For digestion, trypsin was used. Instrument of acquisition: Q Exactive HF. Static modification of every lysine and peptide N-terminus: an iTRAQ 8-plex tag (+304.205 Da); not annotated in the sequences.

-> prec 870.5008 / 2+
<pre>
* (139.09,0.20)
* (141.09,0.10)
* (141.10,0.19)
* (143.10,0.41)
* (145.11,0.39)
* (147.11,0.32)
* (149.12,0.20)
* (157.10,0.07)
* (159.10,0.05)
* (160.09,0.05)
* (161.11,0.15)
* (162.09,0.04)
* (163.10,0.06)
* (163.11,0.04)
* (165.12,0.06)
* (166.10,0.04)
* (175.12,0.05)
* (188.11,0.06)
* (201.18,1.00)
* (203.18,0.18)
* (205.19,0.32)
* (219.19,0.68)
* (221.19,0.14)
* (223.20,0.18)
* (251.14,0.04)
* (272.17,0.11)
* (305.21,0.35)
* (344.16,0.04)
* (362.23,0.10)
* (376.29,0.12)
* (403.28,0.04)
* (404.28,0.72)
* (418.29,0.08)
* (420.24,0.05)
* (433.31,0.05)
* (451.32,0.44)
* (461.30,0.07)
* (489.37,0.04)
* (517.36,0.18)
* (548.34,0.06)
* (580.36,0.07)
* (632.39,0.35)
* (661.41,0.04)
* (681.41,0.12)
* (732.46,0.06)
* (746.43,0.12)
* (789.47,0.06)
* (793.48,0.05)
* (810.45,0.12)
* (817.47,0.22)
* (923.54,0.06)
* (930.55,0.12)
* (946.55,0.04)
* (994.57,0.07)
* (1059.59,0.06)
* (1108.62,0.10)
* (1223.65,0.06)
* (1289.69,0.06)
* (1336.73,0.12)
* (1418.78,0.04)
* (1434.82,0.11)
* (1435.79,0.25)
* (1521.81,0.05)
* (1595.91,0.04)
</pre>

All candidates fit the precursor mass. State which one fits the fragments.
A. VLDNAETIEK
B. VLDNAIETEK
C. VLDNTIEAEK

Answer: B
b and y ions with a match: 13 for A, 17 for B and 11 for C.

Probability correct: 99%
Marked peaks:
305.21: cleaved tag
376.29: a(1)
404.28: b(1)
433.31: y(1)-H2O
451.32: y(1)
489.37: a(2)
517.36: b(2)
580.36: y(2)
632.39: b(3)
681.41: y(3)
746.43: b(4)
810.45: y(4)
817.47: b(5)
923.54: y(5)
930.55: b(6)
994.57: y(6)
1059.59: b(7)
1108.62: y(7)
1223.65: y(8)
1289.69: b(9)
1336.73: y(9)
Further peaks fit a co-eluting peptide: GVSIAVDNINK (2+), giving b(2) 461.30, b(3) 548.34, b(4) 661.41, b(5) 732.46, b(7) 946.55